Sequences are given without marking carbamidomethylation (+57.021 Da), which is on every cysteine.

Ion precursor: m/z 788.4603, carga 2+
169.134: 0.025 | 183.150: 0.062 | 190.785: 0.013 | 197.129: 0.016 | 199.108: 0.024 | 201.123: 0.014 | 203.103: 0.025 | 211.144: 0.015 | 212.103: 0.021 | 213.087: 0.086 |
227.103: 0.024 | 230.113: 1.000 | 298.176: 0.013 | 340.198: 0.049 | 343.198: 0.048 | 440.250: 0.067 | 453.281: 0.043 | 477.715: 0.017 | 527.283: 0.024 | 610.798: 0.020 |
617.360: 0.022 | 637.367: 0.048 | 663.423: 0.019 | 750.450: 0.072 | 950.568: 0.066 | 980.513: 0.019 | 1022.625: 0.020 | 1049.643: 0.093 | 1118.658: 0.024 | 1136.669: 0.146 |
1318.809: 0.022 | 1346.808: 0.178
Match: LPNKPTVTVVSPLPN
Probability: 99%
Formula: C72H122N18O21
Mass error: +1.8 ppm
Intensity explained: 92%
Bond coverage: 8 of 14
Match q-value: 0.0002
Order not fixed by the main ion series: L1-P2, N3-K4, P5-V7, T8-V9, P14-N15
Annotated peaks: 183.15 -> a2 | 199.11 -> internal PT | 201.12 -> internal TV | 211.14 -> b2 | 212.10 -> y2-H2O | 213.09 -> y2-NH3 | 230.11 -> y2 | 298.18 -> internal PTV | 340.20 -> internal PNK | 343.20 -> y3 | 440.25 -> y4 | 453.28 -> b4 | 527.28 -> y5 | 617.36 -> b12++ | 637.37 -> internal PNKPTV | 750.45 -> b7 | 950.57 -> b9 | 1049.64 -> b10 | 1118.66 -> b11-H2O | 1136.67 -> b11 | 1318.81 -> a13 | 1346.81 -> b13

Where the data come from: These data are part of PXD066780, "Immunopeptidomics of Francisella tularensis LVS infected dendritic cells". The peptides went into the measurement without being digested by a protease. The spectra were recorded on Q Exactive.